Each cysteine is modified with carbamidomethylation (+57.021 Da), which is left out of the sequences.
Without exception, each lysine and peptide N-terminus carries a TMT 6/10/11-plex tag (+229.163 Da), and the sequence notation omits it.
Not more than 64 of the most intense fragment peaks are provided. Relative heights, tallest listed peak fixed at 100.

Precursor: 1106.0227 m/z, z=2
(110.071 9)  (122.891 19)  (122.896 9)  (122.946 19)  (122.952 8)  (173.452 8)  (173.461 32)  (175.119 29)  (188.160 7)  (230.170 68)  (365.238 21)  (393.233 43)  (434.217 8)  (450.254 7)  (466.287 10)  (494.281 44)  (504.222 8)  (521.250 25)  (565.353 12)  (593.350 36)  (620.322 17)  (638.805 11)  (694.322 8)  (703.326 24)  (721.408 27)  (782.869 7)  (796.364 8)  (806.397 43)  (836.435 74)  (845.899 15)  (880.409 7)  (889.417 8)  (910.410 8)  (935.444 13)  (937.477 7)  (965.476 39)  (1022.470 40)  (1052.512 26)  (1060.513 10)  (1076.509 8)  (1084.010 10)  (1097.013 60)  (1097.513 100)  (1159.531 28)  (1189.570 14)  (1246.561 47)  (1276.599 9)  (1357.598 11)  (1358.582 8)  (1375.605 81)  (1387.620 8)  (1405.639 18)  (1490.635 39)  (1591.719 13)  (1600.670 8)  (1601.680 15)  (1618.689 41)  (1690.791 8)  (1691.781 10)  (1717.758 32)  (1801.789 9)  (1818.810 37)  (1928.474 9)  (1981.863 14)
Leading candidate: YTVQDESHSEWVSCVR [99%]
PTMs: only the fixed ones; Calculated monoisotopic mass: 2210.0265 Da; Mass error: +2.0 ppm; Share of listed intensity explained: 87%; Cleavages seen: 14 of 15; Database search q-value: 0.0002; Species: Homo sapiens; Precursor neutral mass: 2210.031 Da; Stretches of unproven order: C14-V15
Peak identities: [(110.071, "imm(H)"), (175.119, "y1+"), (230.170, "whole tag"), (365.238, "a1+"), (393.233, "b1+"), (434.217, "y3+"), (466.287, "a2+"), (494.281, "b2+"), (504.222, "y4-NH3+"), (521.250, "y4+"), (565.353, "a3+"), (593.350, "b3+"), (620.322, "y5+"), (638.805, "b9++"), (694.322, "b10-H2O++"), (703.326, "b10++"), (721.408, "b4+"), (796.364, "b11++"), (806.397, "y6+"), (836.435, "b5+"), (845.899, "b12++"), (880.409, "b13-H2O++"), (889.417, "b13++"), (935.444, "y7+"), (937.477, "a6+"), (965.476, "b6+"), (1022.470, "y8+"), (1052.512, "b7+"), (1097.013, "p-H2O++"), (1097.513, "p-NH3++"), (1159.531, "y9+"), (1189.570, "b8+"), (1246.561, "y10+"), (1276.599, "b9+"), (1357.598, "y11-H2O+"), (1358.582, "y11-NH3+"), (1375.605, "y11+"), (1405.639, "b10+"), (1490.635, "y12+"), (1591.719, "b11+"), (1600.670, "y13-H2O+"), (1601.680, "y13-H2O+ 13C"), (1618.689, "y13+"), (1690.791, "b12+"), (1691.781, "b12+ 13C"), (1717.758, "y14+"), (1801.789, "y15-NH3+"), (1818.810, "y15+")]

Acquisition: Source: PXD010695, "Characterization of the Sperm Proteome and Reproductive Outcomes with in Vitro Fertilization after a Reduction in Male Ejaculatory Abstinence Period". Sample from Homo sapiens. Sample conditions: material: sperm from semen; clinical group: normal. Cleavage enzyme: trypsin. MS2 spectra: HCD, acquired on Orbitrap Fusion.